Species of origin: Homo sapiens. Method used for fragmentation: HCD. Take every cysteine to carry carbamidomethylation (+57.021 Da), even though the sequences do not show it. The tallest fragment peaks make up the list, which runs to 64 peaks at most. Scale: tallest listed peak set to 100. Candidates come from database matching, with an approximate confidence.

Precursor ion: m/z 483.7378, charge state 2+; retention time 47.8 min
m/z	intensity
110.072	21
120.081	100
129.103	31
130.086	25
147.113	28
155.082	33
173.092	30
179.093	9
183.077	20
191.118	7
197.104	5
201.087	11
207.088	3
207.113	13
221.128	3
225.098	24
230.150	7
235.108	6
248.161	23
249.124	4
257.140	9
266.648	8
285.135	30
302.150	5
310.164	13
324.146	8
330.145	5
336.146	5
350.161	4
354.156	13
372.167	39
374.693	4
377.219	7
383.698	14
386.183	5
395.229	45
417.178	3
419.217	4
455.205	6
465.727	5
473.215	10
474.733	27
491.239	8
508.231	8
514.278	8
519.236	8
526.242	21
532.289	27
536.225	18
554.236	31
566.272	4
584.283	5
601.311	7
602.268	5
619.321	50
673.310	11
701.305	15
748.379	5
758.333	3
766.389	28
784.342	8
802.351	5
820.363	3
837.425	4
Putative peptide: EAFSHFTK, 0.99
Calculated mass: 965.4607 Da
Share of listed intensity explained: 82%
Bonds covered: 7 of 7
From protein: Thyroid hormone receptor beta (THRB, P10828)
Residues: 267-274
Taxon: Homo sapiens
Stretches of unproven order: none
Assignments: immonium H = 110.072, immonium F = 120.081, y1-H2O = 129.103, y1-NH3 = 130.086, y1 = 147.113, a2 = 173.092, b2-H2O = 183.077, int SH-CO = 197.104, b2 = 201.087, int SH-H2O = 207.088, int FS-CO = 207.113, int FT-CO = 221.128, int SH = 225.098, y2-H2O = 230.150, int FS = 235.108, y2 = 248.161, int FT = 249.124, int HF-CO = 257.140, y4++ = 266.648, int HF = 285.135, y5++ = 310.164, b3-H2O = 330.145, int FSH-H2O = 354.156, int FSH = 372.167, y6-H2O++ = 374.693, y3-H2O = 377.219, y6++ = 383.698, int HFT = 386.183, y3 = 395.229, b4-H2O = 417.178, y7++ = 419.217, int SHFT = 473.215, p-H2O++ = 474.733, y4-H2O = 514.278, int FSHF = 519.236, y4 = 532.289, b5-H2O = 554.236, y5-H2O = 601.311, y5 = 619.321, b6-H2O = 701.305, y6-H2O = 748.379, y6 = 766.389, b7-H2O = 802.351, b7 = 820.363, y7 = 837.425